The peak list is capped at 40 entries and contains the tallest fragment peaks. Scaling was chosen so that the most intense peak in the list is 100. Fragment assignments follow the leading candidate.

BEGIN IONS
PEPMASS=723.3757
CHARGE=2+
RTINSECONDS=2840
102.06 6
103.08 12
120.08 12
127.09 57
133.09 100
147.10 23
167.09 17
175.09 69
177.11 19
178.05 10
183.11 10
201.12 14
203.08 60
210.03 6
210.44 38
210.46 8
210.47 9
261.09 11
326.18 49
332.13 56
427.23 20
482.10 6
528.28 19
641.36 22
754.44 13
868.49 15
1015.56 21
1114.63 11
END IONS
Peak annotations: 326.18 is y2, 427.23 is y3, 528.28 is y4, 641.36 is y5, 754.44 is y6, 868.49 is y7, 1015.56 is y8, 1114.63 is y9, 203.08 is b2, 332.13 is b3, 175.09 is a2, 261.09 is ME internal, 102.06 is immonium E, 120.08 is immonium F
Ranking:
  AMEVFNLLTTH[+57.0215]I (prob. 75%)
Observed mass: 1444.737 Da

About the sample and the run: Sample species: Macrostomum lignano. Experimental condition: strain: DV1; material: adhesive footprints. The sample was digested using trypsin. Instrument used: Q Exactive. Fragmentation used: HCD.